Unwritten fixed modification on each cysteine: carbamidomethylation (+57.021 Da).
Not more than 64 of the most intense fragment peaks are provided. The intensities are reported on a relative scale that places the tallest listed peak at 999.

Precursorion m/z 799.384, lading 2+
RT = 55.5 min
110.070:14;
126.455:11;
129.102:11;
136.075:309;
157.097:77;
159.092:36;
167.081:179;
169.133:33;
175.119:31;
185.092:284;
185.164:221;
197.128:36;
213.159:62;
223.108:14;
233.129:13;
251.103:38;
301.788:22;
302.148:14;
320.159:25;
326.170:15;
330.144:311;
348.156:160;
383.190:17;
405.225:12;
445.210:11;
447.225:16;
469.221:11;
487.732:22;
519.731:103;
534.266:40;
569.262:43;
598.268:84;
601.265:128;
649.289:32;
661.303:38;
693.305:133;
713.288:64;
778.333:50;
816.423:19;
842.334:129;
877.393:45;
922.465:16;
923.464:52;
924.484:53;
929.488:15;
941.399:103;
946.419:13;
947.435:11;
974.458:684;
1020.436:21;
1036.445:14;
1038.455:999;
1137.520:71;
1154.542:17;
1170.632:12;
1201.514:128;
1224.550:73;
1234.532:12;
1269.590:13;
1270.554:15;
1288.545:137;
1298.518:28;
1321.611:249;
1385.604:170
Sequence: VIPSYPVEDEFM[Oxidation]R [firm, 99%]
Chemical formula: C72H108N16O23S
Calculated monoisotopic mass: 1596.7494 Da
Cleavages seen: 10 of 12
Source protein: DUF6604 domain-containing protein (SMACR_00693, A0A8S8ZWS8)
Protein's organism: Sordaria macrospora
Residues whose order the peaks leave open: V1-I2, F11-M12
Peak labels:
110.070:14 ?;
126.455:11 ?;
129.102:11 ?;
136.075:309 imm. Y;
157.097:77 internal-PS-CO;
159.092:36 ?;
167.081:179 internal-PS-H2O;
169.133:33 internal-PV-CO;
175.119:31 y1;
185.092:284 internal-PS;
185.164:221 a2;
197.128:36 internal-PV;
213.159:62 b2;
223.108:14 internal-SY-CO;
233.129:13 ?;
251.103:38 internal-SY;
301.788:22 ?;
302.148:14 ?;
320.159:25 ?;
326.170:15 internal-PVE;
330.144:311 internal-PSY-H2O;
348.156:160 internal-PSY;
383.190:17 ?;
405.225:12 y3-CH4SO;
445.210:11 internal-PSYP;
447.225:16 internal-SYPV;
469.221:11 y3;
487.732:22 y8-CH4SO(2+);
519.731:103 y8(2+);
534.266:40 y4-CH4SO;
569.262:43 y9-CH4SO(2+);
598.268:84 y4;
601.265:128 y9(2+);
649.289:32 y5-CH4SO;
661.303:38 y11-CH4SO(2+);
693.305:133 y11(2+);
713.288:64 y5;
778.333:50 y6-CH4SO;
816.423:19 ?;
842.334:129 y6;
877.393:45 ?;
922.465:16 ?;
923.464:52 ?;
924.484:53 ?;
929.488:15 ?;
941.399:103 y7;
946.419:13 ?;
947.435:11 ?;
974.458:684 y8-CH4SO;
1020.436:21 y8-H2O;
1036.445:14 ?;
1038.455:999 y8;
1137.520:71 y9-CH4SO;
1154.542:17 ?;
1170.632:12 ?;
1201.514:128 y9;
1224.550:73 y10-CH4SO;
1234.532:12 ?;
1269.590:13 ?;
1270.554:15 ?;
1288.545:137 y10;
1298.518:28 ?;
1321.611:249 y11-CH4SO;
1385.604:170 y11

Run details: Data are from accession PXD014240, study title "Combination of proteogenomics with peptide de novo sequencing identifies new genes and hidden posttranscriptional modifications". The specimen is from Sordaria macrospora. Proteolysis was carried out with trypsin.